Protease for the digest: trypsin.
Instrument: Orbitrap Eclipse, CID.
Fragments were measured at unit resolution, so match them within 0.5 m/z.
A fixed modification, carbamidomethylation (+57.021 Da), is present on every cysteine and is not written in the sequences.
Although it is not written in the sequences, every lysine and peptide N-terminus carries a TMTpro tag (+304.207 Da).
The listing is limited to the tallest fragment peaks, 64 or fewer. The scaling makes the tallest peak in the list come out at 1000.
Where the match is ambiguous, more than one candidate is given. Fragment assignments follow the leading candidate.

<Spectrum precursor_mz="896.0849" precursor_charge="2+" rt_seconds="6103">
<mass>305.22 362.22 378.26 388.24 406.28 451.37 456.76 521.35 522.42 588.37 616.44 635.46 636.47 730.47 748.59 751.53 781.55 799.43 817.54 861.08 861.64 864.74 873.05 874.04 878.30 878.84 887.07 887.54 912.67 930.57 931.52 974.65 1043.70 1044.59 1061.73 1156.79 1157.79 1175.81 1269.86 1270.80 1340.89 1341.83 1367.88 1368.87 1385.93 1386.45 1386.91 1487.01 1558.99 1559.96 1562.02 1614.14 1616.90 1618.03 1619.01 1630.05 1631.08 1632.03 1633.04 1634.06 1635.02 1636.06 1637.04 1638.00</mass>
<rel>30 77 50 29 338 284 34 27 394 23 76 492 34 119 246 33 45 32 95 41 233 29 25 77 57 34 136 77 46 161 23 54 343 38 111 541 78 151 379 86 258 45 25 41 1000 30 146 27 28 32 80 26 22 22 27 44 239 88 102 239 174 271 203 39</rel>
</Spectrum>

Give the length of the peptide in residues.
Residues: 11.

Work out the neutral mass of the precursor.
The m/z less the proton mass (1.00728), all multiplied by 2, is 1790.155 Da.

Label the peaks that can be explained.
* 451.37 = y1 +K
* 522.42 = y2 +A
* 635.46 = y3 +L
* 748.59 = y4 +I
* 861.64 = y5 +L
* 974.65 = y6 +L
* 1061.73 = y7 +S
* 1175.81 = y8 +N
* 1385.93 = y10 +PL
* 406.28 = b1 +T
* 616.44 = b3 +PL
* 730.47 = b4 +N
* 817.54 = b5 +S
* 930.57 = b6 +L
* 1043.70 = b7 +L
* 1156.79 = b8 +I
* 1269.86 = b9 +L
* 1340.89 = b10 +A
* 1367.88 = y10-H2O
* 1368.87 = y10-NH3
* 799.43 = b5-H2O
* 912.67 = b6-H2O
* 378.26 = a1
* 887.07 = precursor-H2O^2+
* 636.47 = y3 isotope
* 931.52 = b6 isotope
* 1044.59 = b7 isotope
* 1270.80 = b9 isotope
* 1341.83 = b10 isotope

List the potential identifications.
TPLNSLLILAK
Confidence in the match: 0.99
Competing matches: none close

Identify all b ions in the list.
b1, b3, b4, b5, b6, b7, b8, b9 and b10.

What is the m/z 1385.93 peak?
The m/z 1385.93 peak is y10, meaning the last 10 residues (PLNSLLILAK), charge 1+.

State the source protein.
histidine kinase (J4032_08905, A0ABY3WGE5), residues 1372 to 1382 (other genes whose proteins hold it: 1).